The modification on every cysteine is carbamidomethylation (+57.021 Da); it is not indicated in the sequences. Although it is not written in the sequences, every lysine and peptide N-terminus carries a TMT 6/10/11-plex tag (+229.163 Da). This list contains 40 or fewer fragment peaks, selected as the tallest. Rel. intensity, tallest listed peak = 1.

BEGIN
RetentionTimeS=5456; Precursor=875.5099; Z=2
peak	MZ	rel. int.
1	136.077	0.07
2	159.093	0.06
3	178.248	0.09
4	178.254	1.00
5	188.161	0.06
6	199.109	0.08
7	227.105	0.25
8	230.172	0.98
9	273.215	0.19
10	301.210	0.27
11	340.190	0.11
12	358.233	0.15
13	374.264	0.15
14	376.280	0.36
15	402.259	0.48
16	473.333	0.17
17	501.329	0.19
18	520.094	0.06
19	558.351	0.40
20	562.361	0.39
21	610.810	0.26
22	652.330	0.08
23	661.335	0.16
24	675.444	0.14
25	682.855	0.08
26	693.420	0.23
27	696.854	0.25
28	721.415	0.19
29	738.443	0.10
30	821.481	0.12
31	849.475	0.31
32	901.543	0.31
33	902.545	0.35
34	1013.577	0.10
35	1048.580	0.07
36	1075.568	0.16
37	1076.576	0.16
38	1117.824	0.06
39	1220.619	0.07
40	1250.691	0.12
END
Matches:
1) ATVGYQPEIWK	99%
PTMs: only the fixed ones | Formula: C77[13C]8H130N16[15N]2O21 | Theoretical neutral mass: 1748.9867 Da | Precursor error: +10.6 ppm | Matched intensity: 69% | From protein: Arsenate reductase and related (Dhaf_2937, B8FYN7) | Protein's organism: Desulfitobacterium hafniense | Neutral mass: 1749.005 Da | Order not fixed by the main ion series: P7-E8
Annotated peaks: [(230.172, "intact tag"), (402.259, "b(2)"), (558.351, "b(4)"), (562.361, "y(2)"), (376.280, "y(1)"), (902.545, "y(5) M+1"), (849.475, "b(6)"), (901.543, "y(5)"), (301.210, "b(1)"), (227.105, "internal PE"), (693.420, "a(5)"), (721.415, "b(5)"), (501.329, "b(3)"), (273.215, "a(1)"), (473.333, "a(3)"), (1076.576, "b(8) M+1"), (1075.568, "b(8)"), (374.264, "a(2)"), (675.444, "y(3)"), (821.481, "a(6)"), (340.190, "internal PEI"), (199.109, "internal PE-CO"), (136.077, "immonium Y"), (159.093, "immonium W")]

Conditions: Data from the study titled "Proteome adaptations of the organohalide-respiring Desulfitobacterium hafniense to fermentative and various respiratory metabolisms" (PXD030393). The analysed material came from Desulfitobacterium hafniense DCB-2. Recorded for this sample: strain: DCB-2; material: cells; extract: OFF-Gel peptide fraction; fraction: 07. The proteins underwent trypsin digestion. The mass spectrometer used was Orbitrap Fusion Lumos, with HCD as the fragmentation method.